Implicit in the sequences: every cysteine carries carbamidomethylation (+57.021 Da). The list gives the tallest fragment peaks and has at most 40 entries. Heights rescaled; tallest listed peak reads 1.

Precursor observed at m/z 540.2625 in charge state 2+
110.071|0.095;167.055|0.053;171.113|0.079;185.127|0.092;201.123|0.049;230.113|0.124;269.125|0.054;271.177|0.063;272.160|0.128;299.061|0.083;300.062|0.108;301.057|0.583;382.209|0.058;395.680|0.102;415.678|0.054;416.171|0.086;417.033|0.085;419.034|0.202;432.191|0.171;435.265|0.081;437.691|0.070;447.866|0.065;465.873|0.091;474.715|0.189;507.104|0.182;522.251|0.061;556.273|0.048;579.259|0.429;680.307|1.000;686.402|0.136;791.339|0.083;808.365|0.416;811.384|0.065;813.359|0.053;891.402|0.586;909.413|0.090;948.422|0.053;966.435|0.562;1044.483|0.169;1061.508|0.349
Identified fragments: y1 (185.13); y3 (432.19); y4 (579.26); y5 (680.31); y7 (909.41); y8 (966.44); b2 (171.11); b3 (272.16); b7 (808.37); y6-H2O++ (395.68); y7-H2O (891.40); y8-H2O (948.42); y8-H2O++ (474.72); b4-H2O (382.21); b7-NH3 (791.34); TQ internal (230.11)
What it could be:
1) LGTQTFCSR[+10.0083] 0.99
PTMs: a heavy SILAC label on R9; Chemical formula: C38[13C]6H72N10[15N]4O15S; Bonds covered: 8 of 8; Precursor neutral mass: 1078.510 Da; Order not shown by the fragments: none

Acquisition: This sample is of Homo sapiens origin. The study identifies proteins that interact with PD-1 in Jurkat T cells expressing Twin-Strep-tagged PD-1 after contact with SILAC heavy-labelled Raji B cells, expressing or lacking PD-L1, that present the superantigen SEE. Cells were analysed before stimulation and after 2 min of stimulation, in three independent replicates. Experimental condition: strain: Jurkat T cells with heavy-labelled Raji B cells; material: PD-1-OST affinity-purified complexes from cell lysate; extract: Strep-Tactin affinity purification. The digest was prepared with trypsin. Mass spectrometer used: Orbitrap Fusion Lumos. Where isotope peaks gave a fragment's charge, it was converted to its singly charged m/z.